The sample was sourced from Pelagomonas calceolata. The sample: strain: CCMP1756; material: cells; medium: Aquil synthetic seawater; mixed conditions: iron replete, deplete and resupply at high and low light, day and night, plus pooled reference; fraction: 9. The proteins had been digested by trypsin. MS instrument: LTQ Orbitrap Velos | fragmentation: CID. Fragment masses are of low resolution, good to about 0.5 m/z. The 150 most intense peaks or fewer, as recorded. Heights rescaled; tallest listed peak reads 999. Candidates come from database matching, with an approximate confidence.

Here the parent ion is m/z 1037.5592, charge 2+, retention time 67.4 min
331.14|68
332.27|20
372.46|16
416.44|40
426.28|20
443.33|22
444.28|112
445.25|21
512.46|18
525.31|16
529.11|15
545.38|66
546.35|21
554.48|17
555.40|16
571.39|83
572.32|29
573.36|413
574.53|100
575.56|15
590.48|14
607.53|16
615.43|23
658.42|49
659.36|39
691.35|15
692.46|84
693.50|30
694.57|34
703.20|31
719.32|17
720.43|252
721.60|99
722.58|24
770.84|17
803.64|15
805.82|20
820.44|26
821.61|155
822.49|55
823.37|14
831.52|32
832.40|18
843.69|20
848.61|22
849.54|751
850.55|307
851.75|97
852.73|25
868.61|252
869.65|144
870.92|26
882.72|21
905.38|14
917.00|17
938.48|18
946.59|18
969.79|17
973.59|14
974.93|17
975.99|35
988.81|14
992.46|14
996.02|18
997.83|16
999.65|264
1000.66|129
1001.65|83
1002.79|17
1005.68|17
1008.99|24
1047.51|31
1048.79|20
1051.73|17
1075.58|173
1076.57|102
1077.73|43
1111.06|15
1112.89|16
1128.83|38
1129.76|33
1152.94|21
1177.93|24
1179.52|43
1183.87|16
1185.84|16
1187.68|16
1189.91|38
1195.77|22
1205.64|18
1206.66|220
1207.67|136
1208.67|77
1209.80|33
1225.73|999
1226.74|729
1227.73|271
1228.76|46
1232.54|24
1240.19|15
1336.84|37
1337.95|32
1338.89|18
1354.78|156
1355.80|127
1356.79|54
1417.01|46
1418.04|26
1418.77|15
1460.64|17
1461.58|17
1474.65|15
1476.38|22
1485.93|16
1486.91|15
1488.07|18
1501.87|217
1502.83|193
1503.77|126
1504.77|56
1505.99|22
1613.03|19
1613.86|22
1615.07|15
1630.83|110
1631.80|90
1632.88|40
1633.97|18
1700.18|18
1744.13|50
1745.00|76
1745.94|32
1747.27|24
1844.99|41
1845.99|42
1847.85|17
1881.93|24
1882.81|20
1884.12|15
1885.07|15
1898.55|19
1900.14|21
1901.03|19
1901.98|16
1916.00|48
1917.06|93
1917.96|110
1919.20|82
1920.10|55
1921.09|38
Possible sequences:
#1 (tmt)-TLEFEPEMPLSPVLSR [99%]
Mods: a TMT 6/10/11-plex tag on the N-terminus; Calculated mass: 2073.1019 Da; Mass error: +0.9 ppm; Bond coverage: 10 of 15; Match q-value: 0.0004; Precursor neutral mass: 2073.104 Da
Ion assignments: y5 at 571.39, y6 at 658.42, y8 at 868.61, y9 at 999.65, y11 at 1225.73, y12 at 1354.78, y13 at 1501.87, y14 at 1630.83, b1 at 331.14, b2 at 444.28, b3 at 573.36, b4 at 720.43, b5 at 849.54, b7 at 1075.58, b8 at 1206.66, b15 at 1900.14, y12-H2O at 1336.84, y14-NH3 at 1613.86, b5-H2O at 831.52, a2 at 416.44, a3 at 545.38, a4 at 692.46, a5 at 821.61, b2+i at 445.25, y5+i at 572.32, b3+i at 574.53, b4+i at 721.60, b5-H2O+i at 832.40, b5+i at 850.55, y8+i at 869.65, y9+i at 1000.66, b7+i at 1076.57, y11+i at 1226.74, y12-H2O+i at 1337.95, y12+i at 1355.80, y13+i at 1502.83, y14+i at 1631.80, b15+i at 1901.03